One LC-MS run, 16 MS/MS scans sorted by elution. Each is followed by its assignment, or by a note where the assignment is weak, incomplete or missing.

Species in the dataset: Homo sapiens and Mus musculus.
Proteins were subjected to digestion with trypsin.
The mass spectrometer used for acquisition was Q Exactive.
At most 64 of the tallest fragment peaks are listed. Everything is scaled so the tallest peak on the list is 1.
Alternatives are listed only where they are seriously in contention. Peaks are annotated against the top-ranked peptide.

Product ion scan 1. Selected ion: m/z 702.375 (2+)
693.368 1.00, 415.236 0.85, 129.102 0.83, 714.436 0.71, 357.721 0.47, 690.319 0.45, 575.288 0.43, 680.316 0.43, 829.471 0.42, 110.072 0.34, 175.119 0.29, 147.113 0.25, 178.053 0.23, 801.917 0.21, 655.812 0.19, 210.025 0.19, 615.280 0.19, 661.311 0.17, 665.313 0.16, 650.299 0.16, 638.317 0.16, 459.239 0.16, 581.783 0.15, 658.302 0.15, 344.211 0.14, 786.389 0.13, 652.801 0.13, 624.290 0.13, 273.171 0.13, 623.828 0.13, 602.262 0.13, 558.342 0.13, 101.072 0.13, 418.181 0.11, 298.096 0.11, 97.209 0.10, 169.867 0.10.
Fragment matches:
- 175.119: y1 +R
- 558.342: y4 +RVQ
- 714.436: y6 +GV
- 357.721: y6++
- 829.471: y7 +N(deam)
- 415.236: y7++
- 581.783: y10++ +MSD
- 638.317: y11++ +L
- 575.288: b5
- 690.319: b6 +N(deam)
- 693.368: precursor-H2O++
- 101.072: immonium Q
Peptide: KLMSDN(deam)GVRVQR (prob. 99%)
Elemental formula: C57H102N20O19S | Intensity explained: 51% | Protein: Succinate--CoA ligase [GDP-forming] subunit beta, mitochondrial (SUCLG2, Q96I99) | Neutral mass: 1402.735 Da

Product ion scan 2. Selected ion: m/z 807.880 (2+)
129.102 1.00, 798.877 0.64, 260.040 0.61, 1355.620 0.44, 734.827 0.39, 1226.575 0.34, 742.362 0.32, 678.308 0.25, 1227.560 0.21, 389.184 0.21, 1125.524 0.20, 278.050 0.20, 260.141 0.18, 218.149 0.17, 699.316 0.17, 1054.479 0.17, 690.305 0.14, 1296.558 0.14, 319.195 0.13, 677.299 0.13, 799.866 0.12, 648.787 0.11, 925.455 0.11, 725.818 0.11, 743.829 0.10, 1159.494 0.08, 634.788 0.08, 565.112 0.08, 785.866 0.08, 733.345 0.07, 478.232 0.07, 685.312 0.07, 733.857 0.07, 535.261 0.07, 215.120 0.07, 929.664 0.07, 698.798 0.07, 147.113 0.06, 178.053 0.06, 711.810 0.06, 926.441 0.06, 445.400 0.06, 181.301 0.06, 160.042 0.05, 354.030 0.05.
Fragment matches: no assignments
Peptide: not identified
Neutral mass: 1613.745 Da

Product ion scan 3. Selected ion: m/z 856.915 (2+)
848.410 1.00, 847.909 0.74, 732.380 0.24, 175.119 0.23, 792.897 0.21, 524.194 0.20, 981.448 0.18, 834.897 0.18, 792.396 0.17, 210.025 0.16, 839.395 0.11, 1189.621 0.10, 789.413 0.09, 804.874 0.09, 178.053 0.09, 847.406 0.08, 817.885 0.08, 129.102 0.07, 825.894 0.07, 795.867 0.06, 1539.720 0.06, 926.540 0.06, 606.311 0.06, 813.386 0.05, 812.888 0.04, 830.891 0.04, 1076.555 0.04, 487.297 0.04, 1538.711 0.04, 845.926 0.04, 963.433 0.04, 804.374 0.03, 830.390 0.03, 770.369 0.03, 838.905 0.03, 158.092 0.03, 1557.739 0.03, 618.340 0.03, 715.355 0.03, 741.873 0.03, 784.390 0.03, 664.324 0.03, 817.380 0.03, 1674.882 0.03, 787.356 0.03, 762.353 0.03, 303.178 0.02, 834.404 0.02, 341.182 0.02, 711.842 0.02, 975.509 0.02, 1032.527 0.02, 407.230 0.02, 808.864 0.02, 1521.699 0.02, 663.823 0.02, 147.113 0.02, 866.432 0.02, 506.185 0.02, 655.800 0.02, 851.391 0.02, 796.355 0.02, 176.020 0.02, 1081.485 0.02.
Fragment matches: no assignments
Peptide: not identified
Neutral mass: 1711.815 Da

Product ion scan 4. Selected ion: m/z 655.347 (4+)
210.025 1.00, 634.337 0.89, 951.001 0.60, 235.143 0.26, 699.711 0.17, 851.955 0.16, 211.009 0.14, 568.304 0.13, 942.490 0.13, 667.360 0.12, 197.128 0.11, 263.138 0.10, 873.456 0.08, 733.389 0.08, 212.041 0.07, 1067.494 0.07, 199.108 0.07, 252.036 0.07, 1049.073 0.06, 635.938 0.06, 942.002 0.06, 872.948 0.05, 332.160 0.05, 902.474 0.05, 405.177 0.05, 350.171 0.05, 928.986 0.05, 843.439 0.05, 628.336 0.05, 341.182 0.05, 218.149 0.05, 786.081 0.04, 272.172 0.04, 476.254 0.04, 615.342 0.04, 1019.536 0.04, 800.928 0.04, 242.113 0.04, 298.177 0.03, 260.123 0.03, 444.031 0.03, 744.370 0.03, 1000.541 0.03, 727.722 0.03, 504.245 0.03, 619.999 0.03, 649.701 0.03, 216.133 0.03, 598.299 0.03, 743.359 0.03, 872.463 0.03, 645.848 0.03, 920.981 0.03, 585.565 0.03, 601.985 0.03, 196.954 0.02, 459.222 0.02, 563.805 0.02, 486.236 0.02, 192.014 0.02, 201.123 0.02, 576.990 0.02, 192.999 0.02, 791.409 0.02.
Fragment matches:
- 272.172: y2 +PR
- 851.955: y15++
- 568.304: y15+++
- 902.474: y16++ +T
- 601.985: y16+++
- 951.001: y17++ +P
- 634.337: y17+++
- 1000.541: y18++ +V
- 667.360: y18+++
- 1049.073: y19++ +P
- 699.711: y19+++
- 733.389: y20+++ +T
- 786.081: y22+++ +SA
- 263.138: b2 +VY
- 350.171: b3 +S
- 843.439: y15-NH3++
- 942.002: y17-H2O++
- 942.490: y17-NH3++
- 332.160: b3-H2O
- 504.245: b5-H2O
- 235.143: a2
- 873.456: precursor+++
- 197.128: internal PV
- 199.108: internal TP
- 201.123: internal SL
- 242.113: internal SAT-H2O
- 260.123: internal SAT
- 298.177: internal TPV
Peptide: VYSATPVPTPSLPERTPGNERPPR (prob. 90%)
Elemental formula: C115H184N34O36 | Intensity explained: 60% | Protein: Small ribosomal subunit protein mS35 (MRPS35, P82673) | Neutral mass: 2617.359 Da

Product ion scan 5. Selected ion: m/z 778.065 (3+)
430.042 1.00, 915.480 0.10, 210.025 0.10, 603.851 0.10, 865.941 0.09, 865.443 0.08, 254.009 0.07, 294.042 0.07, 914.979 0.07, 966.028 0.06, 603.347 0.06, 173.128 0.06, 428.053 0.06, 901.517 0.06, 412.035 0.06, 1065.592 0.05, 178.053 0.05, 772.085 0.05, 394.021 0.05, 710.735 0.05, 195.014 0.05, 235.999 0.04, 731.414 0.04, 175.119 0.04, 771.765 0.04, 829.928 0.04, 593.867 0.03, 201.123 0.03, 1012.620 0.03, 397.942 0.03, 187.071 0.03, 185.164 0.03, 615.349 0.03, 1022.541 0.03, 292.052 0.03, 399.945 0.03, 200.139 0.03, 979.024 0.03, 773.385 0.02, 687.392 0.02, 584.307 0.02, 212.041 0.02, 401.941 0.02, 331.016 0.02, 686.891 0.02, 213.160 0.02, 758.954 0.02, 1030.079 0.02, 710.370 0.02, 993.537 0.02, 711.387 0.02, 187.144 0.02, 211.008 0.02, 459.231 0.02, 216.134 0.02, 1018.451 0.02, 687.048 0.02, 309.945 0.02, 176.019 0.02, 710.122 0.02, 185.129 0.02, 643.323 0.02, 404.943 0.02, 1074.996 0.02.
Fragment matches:
- 175.119: y1 +R
- 773.385: y14++
- 829.928: y15++ +L
- 865.443: y16++ +A
- 914.979: y17++ +V
- 979.024: y18++ +K
- 1022.541: y19++ +S
- 187.071: b2 +DA
- 584.307: b6-H2O
- 865.941: y16++ 13C
- 915.480: y17++ 13C
Peptide: DATSKVALVYGQMNEPPGARAR as its M+1 isotope (prob. 90%)
Elemental formula: C99H163N31O32S | Intensity explained: 16% | Neutral mass: 2331.173 Da (M+1 peak)

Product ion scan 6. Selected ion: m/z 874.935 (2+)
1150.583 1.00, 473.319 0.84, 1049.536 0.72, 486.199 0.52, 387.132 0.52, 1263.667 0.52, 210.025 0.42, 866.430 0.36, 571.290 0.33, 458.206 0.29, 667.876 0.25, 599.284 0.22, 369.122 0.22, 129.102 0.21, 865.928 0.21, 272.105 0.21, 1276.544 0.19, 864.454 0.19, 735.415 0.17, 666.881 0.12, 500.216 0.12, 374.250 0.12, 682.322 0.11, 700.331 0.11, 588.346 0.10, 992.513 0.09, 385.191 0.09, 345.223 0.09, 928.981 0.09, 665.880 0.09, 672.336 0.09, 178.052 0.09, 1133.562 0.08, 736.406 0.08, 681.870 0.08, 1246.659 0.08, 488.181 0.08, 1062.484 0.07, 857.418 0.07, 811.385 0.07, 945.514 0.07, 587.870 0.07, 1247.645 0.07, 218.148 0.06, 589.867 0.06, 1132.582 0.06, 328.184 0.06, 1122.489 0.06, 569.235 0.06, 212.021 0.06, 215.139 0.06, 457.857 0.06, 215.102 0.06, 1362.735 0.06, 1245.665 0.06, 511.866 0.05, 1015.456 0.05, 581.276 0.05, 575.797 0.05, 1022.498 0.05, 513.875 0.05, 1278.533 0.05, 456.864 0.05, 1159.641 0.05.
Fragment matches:
- 218.148: y2 +AK
- 374.250: y3 +R
- 473.319: y4 +V
- 588.346: y5 +D
- 735.415: y6 +F
- 864.454: y7 +E
- 992.513: y8 +Q
- 1049.536: y9 +G
- 1150.583: y10 +T
- 575.797: y10++
- 1263.667: y11 +L
- 1362.735: y12 +V
- 681.870: y12++
- 272.105: b2 +C(pyrocam)K
- 387.132: b3 +D
- 486.199: b4 +V
- 599.284: b5 +L
- 700.331: b6 +T
- 1276.544: b11
- 129.102: y1-H2O
- 1133.562: y10-NH3
- 1245.665: y11-H2O
- 369.122: b3-H2O
- 682.322: b6-H2O
- 458.206: a4
- 571.290: a5
- 672.336: a6
- 865.928: precursor-H2O++
- 215.102: internal DV
- 215.139: internal LT
- 328.184: internal DVL
- 866.430: precursor-H2O++ 13C
- 1246.659: y11-H2O 13C
Peptide: C(pyrocam)KDVLTGQEFDVRAK (prob. 75%)
Neutral mass: 1747.855 Da

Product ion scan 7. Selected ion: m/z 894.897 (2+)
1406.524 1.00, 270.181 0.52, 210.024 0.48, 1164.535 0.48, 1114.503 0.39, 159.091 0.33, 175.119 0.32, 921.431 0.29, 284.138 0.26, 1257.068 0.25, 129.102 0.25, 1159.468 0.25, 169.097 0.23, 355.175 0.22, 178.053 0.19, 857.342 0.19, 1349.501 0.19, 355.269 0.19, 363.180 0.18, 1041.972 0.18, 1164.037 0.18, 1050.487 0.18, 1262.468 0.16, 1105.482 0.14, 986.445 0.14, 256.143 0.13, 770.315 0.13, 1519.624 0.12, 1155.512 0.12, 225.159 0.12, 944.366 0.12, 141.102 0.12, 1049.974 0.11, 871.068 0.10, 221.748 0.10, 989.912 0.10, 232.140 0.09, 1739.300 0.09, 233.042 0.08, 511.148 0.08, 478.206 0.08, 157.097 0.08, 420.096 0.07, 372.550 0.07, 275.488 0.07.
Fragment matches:
- 175.119: y1 +R
- 232.140: y2 +G
- 363.180: y3 +M
- 478.206: y4 +D
- 770.315: y6 +YE
- 857.342: y7 +S
- 944.366: y8 +S
- 1159.468: y10 +TN
- 1262.468: y11 +C
- 1349.501: y12 +S
- 1406.524: y13 +G
- 1519.624: y14 +I
- 157.097: b2 +VG
- 270.181: b3 +L
- 1164.535: b12-H2O
- 129.102: a2
Peptide: VGLIGSCTNSSYEDMGR (prob. 99%)
Elemental formula: C72H117N21O28S2 | Intensity explained: 45% | Neutral mass: 1787.779 Da

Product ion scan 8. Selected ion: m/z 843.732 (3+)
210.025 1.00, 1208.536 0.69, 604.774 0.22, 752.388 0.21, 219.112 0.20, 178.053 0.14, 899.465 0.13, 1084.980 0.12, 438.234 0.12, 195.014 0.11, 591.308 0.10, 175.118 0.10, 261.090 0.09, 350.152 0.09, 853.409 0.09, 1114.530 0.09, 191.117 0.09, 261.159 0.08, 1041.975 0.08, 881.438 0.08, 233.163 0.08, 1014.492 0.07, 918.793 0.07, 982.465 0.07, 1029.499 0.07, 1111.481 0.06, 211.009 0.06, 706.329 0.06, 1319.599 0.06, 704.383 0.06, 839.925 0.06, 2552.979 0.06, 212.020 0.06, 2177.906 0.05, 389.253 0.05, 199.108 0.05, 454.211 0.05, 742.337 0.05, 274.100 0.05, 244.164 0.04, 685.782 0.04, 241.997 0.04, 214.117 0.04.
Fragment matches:
- 175.118: y1 +R
- 454.211: y7++
- 1208.536: y9 +WD
- 604.774: y9++
- 839.925: y14++
- 1084.980: y19++
- 261.159: b2 +LF
- 233.163: a2
- 274.100: internal DAS
Peptide: LFVSGAC(cam)DASAKLWDVREGMC(cam)R as its M+1 isotope (prob. 85%)
Elemental formula: C107H170N32O33S3 | Intensity explained: 28% | Neutral mass: 2528.174 Da (M+1 peak)

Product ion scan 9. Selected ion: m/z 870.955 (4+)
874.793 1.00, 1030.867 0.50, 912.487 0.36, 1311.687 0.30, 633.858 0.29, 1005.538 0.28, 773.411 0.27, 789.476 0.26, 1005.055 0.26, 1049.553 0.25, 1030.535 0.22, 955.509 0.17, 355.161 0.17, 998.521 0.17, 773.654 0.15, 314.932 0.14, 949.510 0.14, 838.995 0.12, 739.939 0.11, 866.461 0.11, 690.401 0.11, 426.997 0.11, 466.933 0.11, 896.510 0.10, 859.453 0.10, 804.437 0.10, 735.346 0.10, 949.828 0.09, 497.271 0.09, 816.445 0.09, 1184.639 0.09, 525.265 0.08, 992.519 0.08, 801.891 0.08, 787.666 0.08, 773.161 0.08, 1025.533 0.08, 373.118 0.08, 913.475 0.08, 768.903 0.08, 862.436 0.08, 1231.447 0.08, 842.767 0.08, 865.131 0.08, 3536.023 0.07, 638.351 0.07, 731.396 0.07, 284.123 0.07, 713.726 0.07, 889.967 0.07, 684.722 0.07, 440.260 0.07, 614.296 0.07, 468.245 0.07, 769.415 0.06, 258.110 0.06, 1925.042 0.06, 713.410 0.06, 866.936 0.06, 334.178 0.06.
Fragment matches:
- 633.858: y12++
- 690.401: y13++ +I
- 739.939: y14++ +V
- 789.476: y15++ +V
- 838.995: y16++ +V
- 896.510: y17++ +D
- 1005.055: y19++ +GC(cam)
- 1311.687: y24++
- 874.793: y24+++
- 912.487: y25+++ +L
- 1030.535: y28+++ +PEQ
- 1049.553: y29+++ +G
- 334.178: b3 +GYL
- 866.461: precursor-NH3++++
- 258.110: internal EQ
- 284.123: internal GPE
- 355.161: internal PEQ
- 373.118: internal PDC(cam)
- 468.245: internal PEQL
- 614.296: internal PDC(cam)LK
- 1030.867: y28+++ 13C
Peptide: GYLGPEQLPDC(cam)LKGC(cam)DVVVIPAGVPRKPGMTR as its M+1 isotope (prob. 90%)
Elemental formula: C152H251N43O44S3 | Intensity explained: 54% | Neutral mass: 3479.791 Da (M+1 peak)

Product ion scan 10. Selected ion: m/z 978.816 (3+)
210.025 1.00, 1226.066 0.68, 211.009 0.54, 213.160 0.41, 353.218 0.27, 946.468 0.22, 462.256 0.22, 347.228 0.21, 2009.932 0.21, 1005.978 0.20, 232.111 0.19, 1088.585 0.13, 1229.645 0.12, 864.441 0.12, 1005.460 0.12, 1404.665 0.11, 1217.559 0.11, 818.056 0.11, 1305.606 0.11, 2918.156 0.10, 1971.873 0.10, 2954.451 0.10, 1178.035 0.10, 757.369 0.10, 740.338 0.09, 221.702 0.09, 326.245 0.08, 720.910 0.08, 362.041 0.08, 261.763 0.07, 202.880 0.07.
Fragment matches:
- 347.228: y3 +SLK
- 462.256: y4 +N(deam)
- 740.338: y6 +YD
- 1404.665: y12
- 2009.932: y17
- 1005.460: y17++
- 1226.066: y22++
- 213.160: b2 +VI
- 326.245: b3 +I
- 1217.559: y22-NH3++
Peptide: VIISAPSADAPMFVMGVNHEKYDN(deam)SLK (prob. 90%)
Elemental formula: C130H204N32O41S2 | Intensity explained: 36% | Neutral mass: 2933.426 Da

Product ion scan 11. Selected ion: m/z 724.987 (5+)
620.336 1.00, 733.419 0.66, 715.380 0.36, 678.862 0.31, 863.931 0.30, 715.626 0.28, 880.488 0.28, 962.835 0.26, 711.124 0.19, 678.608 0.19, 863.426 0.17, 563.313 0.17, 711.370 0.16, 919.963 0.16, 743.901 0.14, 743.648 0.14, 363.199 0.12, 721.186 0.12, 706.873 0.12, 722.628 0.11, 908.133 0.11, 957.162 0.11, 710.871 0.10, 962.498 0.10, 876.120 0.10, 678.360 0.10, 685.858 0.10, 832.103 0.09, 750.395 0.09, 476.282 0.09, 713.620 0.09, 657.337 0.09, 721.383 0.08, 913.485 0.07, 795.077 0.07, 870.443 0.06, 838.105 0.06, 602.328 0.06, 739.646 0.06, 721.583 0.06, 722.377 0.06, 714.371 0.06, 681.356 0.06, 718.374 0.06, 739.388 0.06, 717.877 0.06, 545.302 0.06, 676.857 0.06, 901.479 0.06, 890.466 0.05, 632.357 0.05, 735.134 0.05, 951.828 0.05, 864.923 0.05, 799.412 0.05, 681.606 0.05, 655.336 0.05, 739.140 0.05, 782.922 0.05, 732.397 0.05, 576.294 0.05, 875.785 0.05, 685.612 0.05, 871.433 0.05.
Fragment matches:
- 363.199: y3 +TSR
- 476.282: y4 +L
- 711.370: y12++
Peptide: TIDWVAFAEIIPQNQKAIASSLKSWNETLTSR as its M+3 isotope (prob. 30%)
Neutral mass: 3619.899 Da (M+3 peak)

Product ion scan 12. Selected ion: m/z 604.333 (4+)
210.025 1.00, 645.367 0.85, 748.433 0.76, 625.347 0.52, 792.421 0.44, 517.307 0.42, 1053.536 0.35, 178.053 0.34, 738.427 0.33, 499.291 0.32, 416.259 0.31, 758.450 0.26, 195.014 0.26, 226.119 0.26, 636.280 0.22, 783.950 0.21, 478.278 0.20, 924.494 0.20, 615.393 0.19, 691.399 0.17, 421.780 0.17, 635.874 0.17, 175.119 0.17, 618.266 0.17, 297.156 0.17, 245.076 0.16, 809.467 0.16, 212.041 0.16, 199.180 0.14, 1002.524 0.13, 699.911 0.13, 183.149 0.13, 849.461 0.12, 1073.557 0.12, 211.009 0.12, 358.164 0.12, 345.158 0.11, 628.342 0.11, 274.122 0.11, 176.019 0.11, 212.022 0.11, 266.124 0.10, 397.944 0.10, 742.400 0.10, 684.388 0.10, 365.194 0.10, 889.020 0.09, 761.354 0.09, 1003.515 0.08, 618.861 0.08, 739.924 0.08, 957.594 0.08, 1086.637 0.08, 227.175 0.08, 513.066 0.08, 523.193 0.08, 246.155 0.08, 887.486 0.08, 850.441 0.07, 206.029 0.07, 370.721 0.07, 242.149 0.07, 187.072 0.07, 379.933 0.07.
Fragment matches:
- 615.393: y5
- 421.780: y7++ +VK
- 957.594: y8 +D
- 1086.637: y9 +E
- 635.874: y11++ +AL
- 699.911: y12++ +Q
- 748.433: y13++ +P
- 499.291: y13+++
- 783.950: y14++ +A
- 889.020: y16++ +PL
- 274.122: b2 +IC(cam)
- 636.280: b5 +FNT
- 691.399: y12-NH3++
- 739.924: y13-NH3++
- 618.266: b5-H2O
- 297.156: internal APQ
- 523.193: internal C(cam)FNT
Peptide: IC(cam)FNTPLAPQALEDVKNVVRK as its M+2 isotope (prob. 99%)
Elemental formula: C107H178N30O31S | Intensity explained: 26% | Neutral mass: 2413.303 Da (M+2 peak)

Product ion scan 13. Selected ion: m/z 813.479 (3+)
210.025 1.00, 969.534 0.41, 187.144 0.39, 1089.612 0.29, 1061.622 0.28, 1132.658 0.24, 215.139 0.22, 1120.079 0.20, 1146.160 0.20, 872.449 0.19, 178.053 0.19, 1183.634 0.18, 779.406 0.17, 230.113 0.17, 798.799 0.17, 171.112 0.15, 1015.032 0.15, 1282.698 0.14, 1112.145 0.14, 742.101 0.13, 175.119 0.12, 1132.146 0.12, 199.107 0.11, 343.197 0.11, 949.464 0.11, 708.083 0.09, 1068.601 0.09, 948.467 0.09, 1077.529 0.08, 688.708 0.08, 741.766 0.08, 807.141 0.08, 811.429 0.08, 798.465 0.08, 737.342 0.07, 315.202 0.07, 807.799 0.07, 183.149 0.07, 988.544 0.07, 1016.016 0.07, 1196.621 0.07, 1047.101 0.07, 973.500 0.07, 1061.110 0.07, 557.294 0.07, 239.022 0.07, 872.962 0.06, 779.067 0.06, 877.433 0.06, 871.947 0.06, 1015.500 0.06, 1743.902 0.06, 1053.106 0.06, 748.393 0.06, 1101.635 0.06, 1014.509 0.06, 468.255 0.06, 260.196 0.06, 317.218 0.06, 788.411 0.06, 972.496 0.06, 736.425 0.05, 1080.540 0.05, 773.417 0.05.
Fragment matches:
- 260.196: y2 +LK
- 317.218: y3 +G
- 1061.622: y20++
- 708.083: y20+++
- 1112.145: y21++ +T
- 741.766: y21+++
- 215.139: b2 +TL
- 1196.621: b11
- 1061.110: b20++
- 1089.612: b21++ +G
- 1146.160: b22++ +L
- 1053.106: y20-NH3++
- 187.144: a2
- 807.141: precursor-H2O+++
- 742.101: y21+++ 13C
Peptide: TLTPLGREQAELTGLRLASLGLK as its M+1 isotope (prob. 85%)
Elemental formula: C107H189N31O33 | Intensity explained: 27% | Neutral mass: 2437.415 Da (M+1 peak)

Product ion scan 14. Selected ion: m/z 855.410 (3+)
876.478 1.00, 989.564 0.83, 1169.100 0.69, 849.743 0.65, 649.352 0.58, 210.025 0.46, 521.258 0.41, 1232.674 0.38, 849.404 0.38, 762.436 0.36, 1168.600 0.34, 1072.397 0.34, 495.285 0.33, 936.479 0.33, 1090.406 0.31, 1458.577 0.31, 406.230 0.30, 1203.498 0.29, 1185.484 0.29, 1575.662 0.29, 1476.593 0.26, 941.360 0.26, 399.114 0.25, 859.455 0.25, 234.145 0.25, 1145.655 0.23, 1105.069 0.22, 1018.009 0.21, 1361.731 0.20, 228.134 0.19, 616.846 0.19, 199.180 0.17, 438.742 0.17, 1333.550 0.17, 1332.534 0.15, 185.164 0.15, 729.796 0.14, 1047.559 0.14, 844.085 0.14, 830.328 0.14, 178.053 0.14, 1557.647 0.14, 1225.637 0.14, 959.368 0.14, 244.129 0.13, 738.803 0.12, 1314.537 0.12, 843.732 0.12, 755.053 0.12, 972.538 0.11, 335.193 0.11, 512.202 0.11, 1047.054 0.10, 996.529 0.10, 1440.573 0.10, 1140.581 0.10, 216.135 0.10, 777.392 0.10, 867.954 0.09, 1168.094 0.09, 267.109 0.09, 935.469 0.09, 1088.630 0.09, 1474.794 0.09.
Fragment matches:
- 234.145: y2 +SK
- 335.193: y3 +T
- 406.230: y4 +A
- 521.258: y5 +D
- 649.352: y6 +K
- 762.436: y7 +L
- 876.478: y8 +N
- 438.742: y8++
- 989.564: y9 +I
- 495.285: y9++
- 1088.630: y10 +V
- 1145.655: y11 +G
- 1232.674: y12 +S
- 616.846: y12++
- 1361.731: y13 +E
- 1474.794: y14 +I
- 867.954: y16++ +EM
- 936.479: y17++ +H
- 1018.009: y18++ +Y
- 830.328: b7
- 959.368: b8 +E
- 1090.406: b9 +M
- 1203.498: b10 +I
- 1332.534: b11 +E
- 1476.593: b13 +SG
- 738.803: b13++
- 1575.662: b14 +V
- 216.135: y2-H2O
- 859.455: y8-NH3
- 972.538: y9-NH3
- 399.114: b4-H2O
- 512.202: b5-H2O
- 941.360: b8-H2O
- 1072.397: b9-H2O
- 1185.484: b10-H2O
- 1314.537: b11-H2O
- 1458.577: b13-H2O
- 729.796: b13-H2O++
- 1557.647: b14-H2O
- 849.404: precursor-H2O+++
- 849.743: precursor-NH3+++
- 228.134: internal IN
- 244.129: internal KD
- 267.109: internal HE
Peptide: EGN(deam)DLYHEMIESGVINLKDATSK (prob. 95%)
Elemental formula: C109H174N28O41S | Intensity explained: 76% | Neutral mass: 2563.208 Da

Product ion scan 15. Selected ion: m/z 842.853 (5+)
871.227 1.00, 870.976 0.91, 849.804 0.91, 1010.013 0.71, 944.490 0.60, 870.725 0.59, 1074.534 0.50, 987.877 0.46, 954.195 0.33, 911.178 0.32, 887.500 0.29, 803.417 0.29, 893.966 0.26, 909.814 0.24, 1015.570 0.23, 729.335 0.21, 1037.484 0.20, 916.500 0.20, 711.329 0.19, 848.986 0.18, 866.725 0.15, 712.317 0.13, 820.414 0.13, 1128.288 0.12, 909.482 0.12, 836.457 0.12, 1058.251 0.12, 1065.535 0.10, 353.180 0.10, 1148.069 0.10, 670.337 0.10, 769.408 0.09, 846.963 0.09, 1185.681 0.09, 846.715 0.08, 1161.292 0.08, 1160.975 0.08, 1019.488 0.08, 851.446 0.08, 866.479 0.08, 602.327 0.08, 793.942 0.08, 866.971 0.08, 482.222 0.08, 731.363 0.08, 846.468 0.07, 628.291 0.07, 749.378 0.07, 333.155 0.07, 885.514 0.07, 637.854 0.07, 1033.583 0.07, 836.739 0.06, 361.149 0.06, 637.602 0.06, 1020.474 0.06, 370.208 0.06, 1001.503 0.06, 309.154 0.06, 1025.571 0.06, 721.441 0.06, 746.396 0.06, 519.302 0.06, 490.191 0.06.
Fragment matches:
- 848.986: y13++
- 849.804: y21+++
- 887.500: y22+++ +L
- 911.178: y23+++ +A
- 954.195: y24+++ +E
- 987.877: y25+++ +T
- 1025.571: y26+++ +L
- 1128.288: y30+++
- 370.208: b3 +QLQ
- 628.291: b5 +EE
- 729.335: b6 +T
- 1037.484: b10
- 353.180: b3-NH3
- 482.222: b4-NH3
- 711.329: b6-H2O
- 712.317: b6-NH3
- 1019.488: b10-H2O
- 1020.474: b10-NH3
- 309.154: internal PPGG
Peptide: QLQEETPPGGPLTEALPPARKEGDLPPLWWYIVTRPR as its M+2 isotope (prob. 90%)
Elemental formula: C194H299N51O54 | Intensity explained: 32% | Protein: NADH dehydrogenase [ubiquinone] 1 beta subcomplex subunit 9 (NDUFB9, Q9Y6M9) | Neutral mass: 4209.229 Da (M+2 peak)

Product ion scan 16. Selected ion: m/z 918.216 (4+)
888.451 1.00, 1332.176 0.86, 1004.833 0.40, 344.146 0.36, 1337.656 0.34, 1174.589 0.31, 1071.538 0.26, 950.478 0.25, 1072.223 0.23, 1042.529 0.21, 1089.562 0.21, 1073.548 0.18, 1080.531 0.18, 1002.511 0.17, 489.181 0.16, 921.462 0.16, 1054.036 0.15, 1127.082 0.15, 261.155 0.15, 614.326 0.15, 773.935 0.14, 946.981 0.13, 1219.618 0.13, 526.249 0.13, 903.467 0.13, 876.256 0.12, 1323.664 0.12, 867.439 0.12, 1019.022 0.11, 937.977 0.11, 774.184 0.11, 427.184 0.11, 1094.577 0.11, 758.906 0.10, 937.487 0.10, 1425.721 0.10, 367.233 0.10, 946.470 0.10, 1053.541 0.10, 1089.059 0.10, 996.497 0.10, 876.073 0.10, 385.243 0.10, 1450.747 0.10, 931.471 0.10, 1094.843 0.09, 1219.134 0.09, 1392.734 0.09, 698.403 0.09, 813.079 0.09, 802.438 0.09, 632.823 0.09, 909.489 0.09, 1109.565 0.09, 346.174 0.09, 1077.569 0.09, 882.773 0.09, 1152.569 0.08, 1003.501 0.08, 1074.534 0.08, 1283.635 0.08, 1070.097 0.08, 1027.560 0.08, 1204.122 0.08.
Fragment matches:
- 758.906: y13++
- 937.487: y16++ +VEE
- 1019.022: y17++ +Y
- 1219.134: y21++
- 813.079: y21+++
- 1283.635: y22++ +E
- 1332.176: y23++ +P
- 888.451: y23+++
- 921.462: y24+++ +V
- 950.478: y25+++ +S
- 1004.833: y26+++ +Y
- 1042.529: y27+++ +L
- 1071.538: y28+++ +S
- 344.146: b3 +VDE
- 903.467: b24+++
- 946.470: b25+++ +E
- 1074.534: y18-NH3++
- 1323.664: y23-NH3++
- 526.249: b5-H2O
- 1003.501: b18-H2O++
Peptide: VDELSLYSVPEGQSKYVEEARSQLEESISQLR as its M+1 isotope (prob. 85%)
Elemental formula: C158H254N42O58 | Intensity explained: 46% | Protein: MICOS complex subunit MIC26 (APOO, Q9BUR5) | Neutral mass: 3668.835 Da (M+1 peak)